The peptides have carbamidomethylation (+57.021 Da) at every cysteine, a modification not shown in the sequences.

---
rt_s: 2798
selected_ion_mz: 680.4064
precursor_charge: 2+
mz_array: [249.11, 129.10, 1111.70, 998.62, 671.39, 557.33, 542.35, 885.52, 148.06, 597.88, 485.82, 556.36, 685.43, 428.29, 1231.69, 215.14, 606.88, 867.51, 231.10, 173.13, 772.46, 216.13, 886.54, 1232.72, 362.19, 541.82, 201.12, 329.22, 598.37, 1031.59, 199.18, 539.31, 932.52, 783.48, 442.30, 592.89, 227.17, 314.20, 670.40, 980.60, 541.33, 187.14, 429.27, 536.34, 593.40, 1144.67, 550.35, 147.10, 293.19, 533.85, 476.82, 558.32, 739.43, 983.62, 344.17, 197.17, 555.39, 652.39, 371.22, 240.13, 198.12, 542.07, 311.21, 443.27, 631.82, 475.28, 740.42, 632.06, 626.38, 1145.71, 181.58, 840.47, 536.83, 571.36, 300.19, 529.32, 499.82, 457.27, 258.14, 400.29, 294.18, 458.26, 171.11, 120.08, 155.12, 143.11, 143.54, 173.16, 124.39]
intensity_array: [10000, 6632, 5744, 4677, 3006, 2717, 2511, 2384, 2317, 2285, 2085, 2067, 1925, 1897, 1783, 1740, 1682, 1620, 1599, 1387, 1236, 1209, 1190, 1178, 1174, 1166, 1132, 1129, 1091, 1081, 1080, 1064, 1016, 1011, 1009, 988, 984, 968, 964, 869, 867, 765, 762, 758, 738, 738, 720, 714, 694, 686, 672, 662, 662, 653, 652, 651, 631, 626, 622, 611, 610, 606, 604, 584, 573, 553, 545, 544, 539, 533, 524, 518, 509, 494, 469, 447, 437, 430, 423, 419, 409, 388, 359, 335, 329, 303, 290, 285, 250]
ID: KSIVEKSILLTE (99%)
Elemental formula: C61H110N14O20; Monoisotopic mass: 1358.8021 Da; Error: -2.8 ppm; Share of listed intensity explained: 64%; Protein: Extracellular glycoprotein lacritin (LACRT, Q9GZZ8); Protein positions: 85-96; Precursor neutral mass: 1358.798 Da; Order not fixed by the main ion series: none
Fragment ions: 148.06 is y1, 173.13 is int(SI-CO), 187.14 is int(LT-CO), 198.12 is b2-H2O, 199.18 is int(IL-CO), 201.12 is int(SI), 215.14 is int(LT), 216.13 is b2, 227.17 is int(IL), 231.10 is y2-H2O, 240.13 is int(EK-H2O), 249.11 is y2, 258.14 is int(EK), 300.19 is int(SIV), 311.21 is b3-H2O, 329.22 is b3, 362.19 is y3, 400.29 is a4, 428.29 is b4, 442.30 is int(KSIL), 443.27 is b8++, 457.27 is y4-H2O, 458.26 is y8-NH3++, 475.28 is y4, 499.82 is b9++, 539.31 is b5-H2O, 556.36 is b10++, 557.33 is b5, 597.88 is b11-H2O++, 598.37 is b11-NH3++, 606.88 is b11++, 671.39 is precursor-H2O++, 685.43 is b6, 772.46 is b7, 867.51 is b8-H2O, 885.52 is b8, 932.52 is y8, 980.60 is b9-H2O, 998.62 is b9, 1031.59 is y9, 1111.70 is b10, 1144.67 is y10, 1231.69 is y11

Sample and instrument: The sample analysed here came from Homo sapiens. Proteolytic digestion was not part of the sample preparation. Data were collected with HCD fragmentation on Orbitrap Eclipse.